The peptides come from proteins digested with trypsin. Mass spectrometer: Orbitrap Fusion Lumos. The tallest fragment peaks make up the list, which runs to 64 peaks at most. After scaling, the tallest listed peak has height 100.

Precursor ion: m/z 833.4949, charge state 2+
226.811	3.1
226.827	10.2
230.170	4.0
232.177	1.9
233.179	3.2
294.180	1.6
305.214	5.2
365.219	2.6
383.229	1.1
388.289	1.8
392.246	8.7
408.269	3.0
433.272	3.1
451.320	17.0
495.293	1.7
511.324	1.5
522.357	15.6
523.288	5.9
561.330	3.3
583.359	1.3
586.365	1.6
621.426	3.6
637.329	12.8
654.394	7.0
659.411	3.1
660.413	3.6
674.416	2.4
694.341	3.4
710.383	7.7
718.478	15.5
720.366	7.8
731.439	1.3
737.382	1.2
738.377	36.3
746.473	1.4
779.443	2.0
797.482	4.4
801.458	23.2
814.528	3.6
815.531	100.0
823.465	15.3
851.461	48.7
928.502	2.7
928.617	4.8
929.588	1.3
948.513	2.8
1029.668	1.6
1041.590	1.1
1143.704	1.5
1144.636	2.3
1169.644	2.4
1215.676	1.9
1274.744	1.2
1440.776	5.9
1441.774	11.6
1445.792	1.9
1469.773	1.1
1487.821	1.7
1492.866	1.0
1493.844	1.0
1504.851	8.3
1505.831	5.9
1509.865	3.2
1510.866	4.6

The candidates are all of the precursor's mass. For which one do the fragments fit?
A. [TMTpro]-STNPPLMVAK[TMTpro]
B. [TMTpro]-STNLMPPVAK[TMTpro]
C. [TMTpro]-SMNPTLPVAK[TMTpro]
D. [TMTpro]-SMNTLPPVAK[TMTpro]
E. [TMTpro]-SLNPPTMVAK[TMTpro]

D, that is, [TMTpro]-SMNTLPPVAK[TMTpro].

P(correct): 99%
Marked peaks: {"294.180": "PPV internal", "305.214": "intact tag", "365.219": "PPVA internal", "392.246": "b1", "408.269": "y5++", "451.320": "y1", "495.293": "a2", "522.357": "y2", "523.288": "b2", "621.426": "y3", "637.329": "b3", "710.383": "a4", "718.478": "y4", "720.366": "b4-H2O", "738.377": "b4", "815.531": "y5", "823.465": "a5", "851.461": "b5", "928.617": "y6", "948.513": "b6", "1029.668": "y7", "1143.704": "y8", "1144.636": "b8", "1215.676": "b9", "1274.744": "y9"}